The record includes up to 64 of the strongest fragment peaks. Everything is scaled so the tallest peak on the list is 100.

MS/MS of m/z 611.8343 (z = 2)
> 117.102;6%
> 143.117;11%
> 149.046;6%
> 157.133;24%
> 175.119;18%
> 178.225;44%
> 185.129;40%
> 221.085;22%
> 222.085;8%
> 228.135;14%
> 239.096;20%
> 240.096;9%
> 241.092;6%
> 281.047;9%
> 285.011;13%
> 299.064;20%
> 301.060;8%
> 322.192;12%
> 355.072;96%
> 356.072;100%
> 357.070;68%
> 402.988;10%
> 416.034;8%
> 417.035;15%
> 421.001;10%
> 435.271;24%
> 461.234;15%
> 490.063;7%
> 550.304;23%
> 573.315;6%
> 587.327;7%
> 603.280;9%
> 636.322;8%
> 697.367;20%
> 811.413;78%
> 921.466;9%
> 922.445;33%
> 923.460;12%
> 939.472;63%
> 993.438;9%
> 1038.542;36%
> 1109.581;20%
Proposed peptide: LAVQNFDIFR
ID confidence: 0.99
Chemical formula: C57H87N15O15
Calculated mass: 1221.6506 Da
Mass error: +2.8 ppm
Bond coverage: 9 of 9
Source protein: Uncharacterized protein (I4F81_010146, A0ACC3CCC5)
Protein positions: 149-158
Measured neutral mass: 1221.654 Da
Residues the ladder does not order: none
What each peak is:
157.133	a2
175.119	y1
185.129	b2
228.135	internal VQ
322.192	y2
435.271	y3
461.234	y7-18^2
550.304	y4
697.367	y5
811.413	y6
921.466	y7-18
922.445	y7-17
939.472	y7
1038.542	y8
1109.581	y9

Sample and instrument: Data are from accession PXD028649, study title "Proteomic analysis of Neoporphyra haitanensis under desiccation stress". The origin of the sample is Pyropia haitanensis. Sample details: material: thalli; treatment: hydrated (control). Protease: trypsin. Tandem mass spectra were obtained on Orbitrap Fusion Lumos by means of HCD fragmentation.